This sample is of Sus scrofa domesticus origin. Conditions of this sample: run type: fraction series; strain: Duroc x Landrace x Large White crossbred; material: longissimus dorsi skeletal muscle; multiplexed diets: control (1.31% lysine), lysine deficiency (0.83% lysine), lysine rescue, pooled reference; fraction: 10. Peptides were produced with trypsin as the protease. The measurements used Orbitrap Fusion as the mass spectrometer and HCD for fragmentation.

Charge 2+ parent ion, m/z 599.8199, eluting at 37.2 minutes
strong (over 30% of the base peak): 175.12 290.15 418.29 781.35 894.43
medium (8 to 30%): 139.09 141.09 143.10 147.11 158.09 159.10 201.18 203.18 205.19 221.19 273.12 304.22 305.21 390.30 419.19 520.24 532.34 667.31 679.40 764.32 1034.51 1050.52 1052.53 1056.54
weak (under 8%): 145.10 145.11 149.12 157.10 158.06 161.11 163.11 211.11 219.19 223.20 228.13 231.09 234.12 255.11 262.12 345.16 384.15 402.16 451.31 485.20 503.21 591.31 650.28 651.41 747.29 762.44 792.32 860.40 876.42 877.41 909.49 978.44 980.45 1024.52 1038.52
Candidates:
- [+304.2054]-INFTEDR	almost certain
Modified residues: an iTRAQ 8-plex tag on the N-terminus; Matched intensity: 51%; Backbone bonds with an ion: 6 of 6; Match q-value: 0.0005
Annotation:
158.09 → y1-NH3+
175.12 → y1+
234.12 → internal-NF-CO
262.12 → internal-NF
273.12 → y2-NH3+
290.15 → y2+
390.30 → a1+
402.16 → y3-NH3+
418.29 → b1+
419.19 → y3+
503.21 → y4-NH3+
520.24 → y4+
532.34 → b2+
591.31 → parent-NH3++
650.28 → y5-NH3+
651.41 → a3+
667.31 → y5+
679.40 → b3+
762.44 → b4-H2O+
764.32 → y6-NH3+
781.35 → y6+
909.49 → b5+
1024.52 → b6+